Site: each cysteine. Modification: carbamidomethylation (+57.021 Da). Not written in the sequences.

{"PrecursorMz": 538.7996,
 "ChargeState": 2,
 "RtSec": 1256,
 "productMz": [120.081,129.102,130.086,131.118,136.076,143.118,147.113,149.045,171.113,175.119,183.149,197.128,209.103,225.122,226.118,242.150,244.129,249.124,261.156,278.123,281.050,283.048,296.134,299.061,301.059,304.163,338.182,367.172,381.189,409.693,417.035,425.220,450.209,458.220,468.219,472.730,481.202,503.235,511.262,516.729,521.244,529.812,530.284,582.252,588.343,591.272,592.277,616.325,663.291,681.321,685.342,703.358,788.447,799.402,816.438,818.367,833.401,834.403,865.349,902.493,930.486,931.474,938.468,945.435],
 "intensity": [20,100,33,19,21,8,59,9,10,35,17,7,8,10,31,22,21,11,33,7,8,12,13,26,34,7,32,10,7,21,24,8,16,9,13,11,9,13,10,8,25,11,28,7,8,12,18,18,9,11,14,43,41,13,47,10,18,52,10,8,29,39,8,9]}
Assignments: 147.113 is y1 +K; 261.156 is y2 +N; 503.235 is b4; 616.325 is b5 +L; 703.358 is b6 +S; 816.438 is b7 +L; 930.486 is b8 +N; 129.102 is y1-18; 130.086 is y1-17; 244.129 is y2-17; 685.342 is b6-18; 799.402 is b7-17; 788.447 is a7; 902.493 is a8; 530.284 is p-17^2
Plausible peptides:
- RMQSLSLNK, secure, 99%
Calculated monoisotopic mass: 1075.5808 Da | Precursor mass error: +3.6 ppm | Bonds covered: 5 of 8 | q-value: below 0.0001

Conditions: Species of origin: Homo sapiens. Recorded for this sample: run type: blank. The sample was digested using trypsin. Instrument: Q Exactive HF; fragmentation: HCD.